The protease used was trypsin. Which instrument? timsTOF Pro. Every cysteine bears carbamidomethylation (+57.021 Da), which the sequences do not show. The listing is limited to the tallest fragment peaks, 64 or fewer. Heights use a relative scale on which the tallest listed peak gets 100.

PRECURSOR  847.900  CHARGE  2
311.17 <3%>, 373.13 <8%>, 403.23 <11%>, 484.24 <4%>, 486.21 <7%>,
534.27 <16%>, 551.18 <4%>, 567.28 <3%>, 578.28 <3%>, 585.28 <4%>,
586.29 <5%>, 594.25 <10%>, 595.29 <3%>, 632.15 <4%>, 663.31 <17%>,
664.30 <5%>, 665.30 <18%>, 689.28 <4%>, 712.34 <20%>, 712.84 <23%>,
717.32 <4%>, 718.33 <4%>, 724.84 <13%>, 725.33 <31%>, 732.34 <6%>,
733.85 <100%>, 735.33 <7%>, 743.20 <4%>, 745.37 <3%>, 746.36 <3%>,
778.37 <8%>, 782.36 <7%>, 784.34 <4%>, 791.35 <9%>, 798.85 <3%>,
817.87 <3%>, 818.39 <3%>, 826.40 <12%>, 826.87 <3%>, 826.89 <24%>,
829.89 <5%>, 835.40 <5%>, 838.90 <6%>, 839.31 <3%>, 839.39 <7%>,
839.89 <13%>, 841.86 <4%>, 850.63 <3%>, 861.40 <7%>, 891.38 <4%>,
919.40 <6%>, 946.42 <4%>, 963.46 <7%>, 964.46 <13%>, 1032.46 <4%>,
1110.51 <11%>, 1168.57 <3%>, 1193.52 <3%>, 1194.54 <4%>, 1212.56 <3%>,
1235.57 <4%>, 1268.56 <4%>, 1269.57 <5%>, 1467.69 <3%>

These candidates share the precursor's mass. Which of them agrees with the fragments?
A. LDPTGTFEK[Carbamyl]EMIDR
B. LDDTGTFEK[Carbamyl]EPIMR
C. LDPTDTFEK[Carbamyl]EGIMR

Option A: LDPTGTFEK[Carbamyl]EMIDR. Matched b and y ions stand at 11 for A, 2 for B and 3 for C.

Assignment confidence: highly likely, 90%
Fragment ions: {"y3": 403.23, "b5": 484.24, "y4": 534.27, "b6-H2O": 567.28, "b6": 585.28, "y5": 663.31, "y12-H2O++": 724.84, "y12-NH3++": 725.33, "b7": 732.34, "y12++": 733.85, "y13-H2O++": 782.36, "y13++": 791.35, "parent-H2O++": 838.90, "parent-NH3++": 839.39, "parent-NH3++ isotope": 839.89, "b8": 861.40, "y7-NH3": 946.42, "y7": 963.46, "y8": 1110.51, "y9-NH3": 1194.54, "y10": 1268.56, "y10 isotope": 1269.57}